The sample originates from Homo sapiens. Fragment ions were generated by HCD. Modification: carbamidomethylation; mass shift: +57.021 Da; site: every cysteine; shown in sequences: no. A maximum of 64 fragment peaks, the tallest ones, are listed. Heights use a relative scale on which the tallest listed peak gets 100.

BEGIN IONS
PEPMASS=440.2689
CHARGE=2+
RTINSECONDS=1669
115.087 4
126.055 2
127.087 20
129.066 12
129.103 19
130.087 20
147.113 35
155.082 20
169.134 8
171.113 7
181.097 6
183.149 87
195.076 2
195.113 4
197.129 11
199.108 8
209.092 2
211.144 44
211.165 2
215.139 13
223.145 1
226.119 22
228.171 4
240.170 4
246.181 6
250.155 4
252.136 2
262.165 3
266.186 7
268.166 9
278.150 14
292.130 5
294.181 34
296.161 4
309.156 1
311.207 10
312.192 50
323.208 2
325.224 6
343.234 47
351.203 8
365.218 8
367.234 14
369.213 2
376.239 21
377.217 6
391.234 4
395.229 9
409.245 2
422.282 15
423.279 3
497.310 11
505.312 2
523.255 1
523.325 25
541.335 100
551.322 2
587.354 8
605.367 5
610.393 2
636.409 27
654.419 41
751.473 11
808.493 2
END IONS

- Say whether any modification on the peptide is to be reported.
  Modifications to report: none.

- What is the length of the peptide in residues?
  Its length is 9 residues.

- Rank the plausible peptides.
  AGPLTPPVK 99%

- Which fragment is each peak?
  541.34 [y5], 183.15 [internal PL-CO], 312.19 [internal PLT], 343.23 [y3], 211.14 [internal PL], 654.42 [y6], 147.11 [y1], 294.18 [internal PPV], 636.41 [y6-H2O], 523.33 [y5-H2O], 226.12 [b3], 376.24 [y7++], 127.09 [internal GP-CO], 130.09 [y1-NH3], 155.08 [internal GP], 129.10 [y1-H2O], 367.23 [y7-H2O++], 278.15 [internal TPP-H2O], 215.14 [internal LT], 129.07 [b2], 751.47 [y7], 197.13 [internal PV], 395.23 [internal TPPV], 268.17 [internal GPL], 169.13 [internal PV-CO], 199.11 [internal TP], 171.11 [internal TP-CO], 246.18 [y2], 325.22 [y3-H2O], 181.10 [internal TP-H2O], 605.37 [internal PLTPPV], 195.11 [internal PP], 296.16 [internal TPP], 228.17 [y2-H2O], 262.17 [y5-H2O++], 808.49 [y8], 369.21 [internal GPLT], 409.25 [internal PLTP]

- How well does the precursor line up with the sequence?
  Against the calculated m/z of 440.2686, the error is +0.8 ppm.